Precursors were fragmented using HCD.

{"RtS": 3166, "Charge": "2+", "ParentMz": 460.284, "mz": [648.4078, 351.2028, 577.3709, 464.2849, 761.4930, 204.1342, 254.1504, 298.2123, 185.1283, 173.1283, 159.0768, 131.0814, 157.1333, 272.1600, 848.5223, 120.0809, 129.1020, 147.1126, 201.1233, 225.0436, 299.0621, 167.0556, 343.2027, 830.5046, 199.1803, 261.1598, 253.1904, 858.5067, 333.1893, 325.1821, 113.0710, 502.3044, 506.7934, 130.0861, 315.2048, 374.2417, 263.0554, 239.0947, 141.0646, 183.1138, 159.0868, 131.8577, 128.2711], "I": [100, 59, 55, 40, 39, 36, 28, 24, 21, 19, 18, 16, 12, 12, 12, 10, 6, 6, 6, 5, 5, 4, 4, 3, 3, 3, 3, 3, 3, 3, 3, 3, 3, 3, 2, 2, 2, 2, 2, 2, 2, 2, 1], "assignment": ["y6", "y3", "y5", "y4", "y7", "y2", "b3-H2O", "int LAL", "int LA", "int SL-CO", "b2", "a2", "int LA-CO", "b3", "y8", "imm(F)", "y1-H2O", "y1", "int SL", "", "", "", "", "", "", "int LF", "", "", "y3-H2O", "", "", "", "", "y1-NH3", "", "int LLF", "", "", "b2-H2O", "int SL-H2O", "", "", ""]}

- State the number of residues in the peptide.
  9 residues long.

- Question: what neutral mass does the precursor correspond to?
  918.553 Da [(m/z − 1.00728) × 2].

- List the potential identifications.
  ASLALLFGK (99%)

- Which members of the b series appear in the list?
  b2 and b3.

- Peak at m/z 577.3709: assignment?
  For m/z 577.3709, the assignment is y5: the last 5 residues (LLFGK), charge 1+.

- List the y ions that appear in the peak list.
  y1, y2, y3, y4, y5, y6, y7 and y8.

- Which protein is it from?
  Putative aspartate aminotransferase, cytoplasmic 2 (GOT1L1, Q8NHS2), residues 82 to 90.